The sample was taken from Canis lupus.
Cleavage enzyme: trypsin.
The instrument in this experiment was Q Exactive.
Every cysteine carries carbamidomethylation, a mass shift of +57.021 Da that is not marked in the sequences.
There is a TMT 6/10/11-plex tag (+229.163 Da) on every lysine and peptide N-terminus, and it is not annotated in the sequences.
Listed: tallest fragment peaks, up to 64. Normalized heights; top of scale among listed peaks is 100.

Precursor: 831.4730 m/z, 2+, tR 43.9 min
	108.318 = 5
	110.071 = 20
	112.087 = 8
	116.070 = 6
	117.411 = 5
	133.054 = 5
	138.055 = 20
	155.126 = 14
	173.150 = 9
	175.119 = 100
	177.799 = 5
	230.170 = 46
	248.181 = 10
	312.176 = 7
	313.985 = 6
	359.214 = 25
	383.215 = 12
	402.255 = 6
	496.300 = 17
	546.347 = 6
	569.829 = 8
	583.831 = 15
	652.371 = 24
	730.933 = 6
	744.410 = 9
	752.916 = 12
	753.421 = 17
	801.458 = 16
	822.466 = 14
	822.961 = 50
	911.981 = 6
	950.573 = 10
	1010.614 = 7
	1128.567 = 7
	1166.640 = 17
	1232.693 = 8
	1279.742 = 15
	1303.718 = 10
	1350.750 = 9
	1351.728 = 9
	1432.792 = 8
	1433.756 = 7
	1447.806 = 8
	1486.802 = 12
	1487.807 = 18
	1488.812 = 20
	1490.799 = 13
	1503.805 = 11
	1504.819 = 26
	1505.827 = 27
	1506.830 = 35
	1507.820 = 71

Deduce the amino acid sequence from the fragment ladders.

The neutral mass calculated from the precursor m/z 831.4730 and charge 2+ is 1660.931 Da.

y ions in order from the C-terminus, measured from water plus a proton (19.018):
y1 175.119: +156.101 = R
y2 312.176: +137.057 = H
y3 383.215: +71.039 = A
y4 496.300: +113.085 = L/I
y 1232.693: +736.393 = unidentified residues
y 1303.718: +71.025 = A
Subtract the last y ion from the whole peptide (MH+): 358.22 = E with the terminal +229.16

b ions: N-terminus first, starting mass one proton (1.007):
b1 359.214: +358.207 = E with the terminal +229.16
b 950.573: +591.359 = unidentified residues
b 1166.640: +216.067 = a gap (could be D + T, or E + S, in either order)
b 1279.742: +113.102 = L/I
From the final b ion to the full peptide (MH+, water subtracted): 364.19 = unidentified residues

Given the precursor mass, the b ion at 950.573 and the y ion at 1232.693 break bonds that are 520.32 apart: a gap (could be K(+229.16) + Y, in either order)

Result: EA[520.32][216.067]LAHR, incomplete where a mass is shown. L is written for L/I.

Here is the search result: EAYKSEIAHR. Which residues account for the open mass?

YK[+229.1629] accounts for the 520.32 gap (calc. 520.321).
SE accounts for the 216.067 gap (calc. 216.075).
The peptide's calculated mass is 1660.930 Da.

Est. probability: 99%
Interpreted peaks:
110.071	immonium H
112.087	immonium R-NH3
175.119	y1
230.170	tag ion
312.176	y2
359.214	b1
383.215	y3
402.255	a2
496.300	y4
583.831	b6++
652.371	y9++
744.410	b9++
822.466	parent-H2O++
822.961	parent-NH3++
950.573	b4
1166.640	b6
1232.693	y8
1279.742	b7
1303.718	y9
1350.750	b8
1487.807	b9
1488.812	b9 13C